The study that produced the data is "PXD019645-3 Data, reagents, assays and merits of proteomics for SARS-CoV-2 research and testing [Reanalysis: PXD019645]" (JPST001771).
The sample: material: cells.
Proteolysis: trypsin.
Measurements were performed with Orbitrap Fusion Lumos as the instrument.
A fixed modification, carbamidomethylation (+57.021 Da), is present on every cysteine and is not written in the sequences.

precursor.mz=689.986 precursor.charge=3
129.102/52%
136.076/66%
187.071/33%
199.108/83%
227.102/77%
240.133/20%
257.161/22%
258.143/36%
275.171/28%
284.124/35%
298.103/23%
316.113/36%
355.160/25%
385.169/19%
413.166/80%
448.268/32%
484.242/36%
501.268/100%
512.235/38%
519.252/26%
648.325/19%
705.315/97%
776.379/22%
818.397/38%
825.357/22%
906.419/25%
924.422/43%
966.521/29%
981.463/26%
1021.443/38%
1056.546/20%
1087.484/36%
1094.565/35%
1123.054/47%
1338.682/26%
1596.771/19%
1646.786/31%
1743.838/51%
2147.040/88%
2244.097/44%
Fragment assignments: y5 at 519.252 | y7 at 705.315 | y8 at 818.397 | y9 at 981.463 | b7 at 825.357 | b8 at 924.422 | b9 at 1087.484 | b8-H2O at 906.419 | internal-EGE-H2O at 298.103 | internal-EGE at 316.113 | Imm-Y at 136.076
Peptide call: LHIGCDEVYYLGEGEASR [fairly high]
Theoretical neutral mass: 2066.9368 Da
Share of listed intensity explained: 27%
Bonds covered: 6 of 17
Precursor neutral mass: 2066.936 Da